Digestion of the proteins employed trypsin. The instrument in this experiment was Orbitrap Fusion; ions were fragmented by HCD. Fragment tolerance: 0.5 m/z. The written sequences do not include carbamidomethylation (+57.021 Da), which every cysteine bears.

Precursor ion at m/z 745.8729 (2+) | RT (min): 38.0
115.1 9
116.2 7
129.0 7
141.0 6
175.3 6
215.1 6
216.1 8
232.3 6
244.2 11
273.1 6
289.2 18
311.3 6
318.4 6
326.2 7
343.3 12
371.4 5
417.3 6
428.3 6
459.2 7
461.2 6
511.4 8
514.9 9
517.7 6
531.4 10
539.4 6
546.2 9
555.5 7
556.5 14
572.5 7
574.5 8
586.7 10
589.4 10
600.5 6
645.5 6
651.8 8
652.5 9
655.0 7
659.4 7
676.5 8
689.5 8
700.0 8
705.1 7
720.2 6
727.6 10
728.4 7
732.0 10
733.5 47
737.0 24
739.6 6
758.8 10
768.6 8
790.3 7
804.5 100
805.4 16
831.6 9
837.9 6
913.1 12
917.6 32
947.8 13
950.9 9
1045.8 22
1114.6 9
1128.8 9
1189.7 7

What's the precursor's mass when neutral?
1489.731 Da, from (m/z − 1.00728) × 2.

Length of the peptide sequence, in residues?
15 residues.

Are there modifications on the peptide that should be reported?
No, none to report.

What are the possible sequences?
IGMGSQIAGSSNVNR 0.99

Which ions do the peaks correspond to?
[(804.5, "y8+"), (733.5, "y7+"), (917.6, "y9+"), (737.0, "p-H2O++"), (1045.8, "y10+"), (289.2, "y2+"), (805.4, "y8+ isotope"), (556.5, "b6-H2O+"), (589.4, "y5+"), (1114.6, "y11-H2O+"), (676.5, "y6+"), (574.5, "b6+"), (689.5, "y14++"), (572.5, "y5-NH3+"), (1189.7, "y12+"), (175.3, "y1+"), (428.3, "b5-H2O+"), (371.4, "y3-NH3+")]